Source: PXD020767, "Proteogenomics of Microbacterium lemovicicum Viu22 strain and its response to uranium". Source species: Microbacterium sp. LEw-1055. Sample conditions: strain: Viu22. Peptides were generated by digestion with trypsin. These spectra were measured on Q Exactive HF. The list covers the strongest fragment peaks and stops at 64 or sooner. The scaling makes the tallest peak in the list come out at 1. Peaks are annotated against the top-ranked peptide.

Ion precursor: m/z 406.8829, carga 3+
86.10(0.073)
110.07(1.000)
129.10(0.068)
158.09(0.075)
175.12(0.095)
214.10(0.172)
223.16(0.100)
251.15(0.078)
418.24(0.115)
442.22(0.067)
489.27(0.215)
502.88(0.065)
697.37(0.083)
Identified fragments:
86.10 Imm-L/I
110.07 Imm-H
158.09 y(1)-17
175.12 y(1)
223.16 HI-28 internal
251.15 HI internal
418.24 y(4)
489.27 y(5)
697.37 y(7)
Sequences that fit: {"DGVHIAHAATAR": 0.90}
Precursor error: +0.3 ppm
Precursor neutral mass: 1217.627 Da
Stretches of unproven order: D1-I5, A6-H7, A9-A11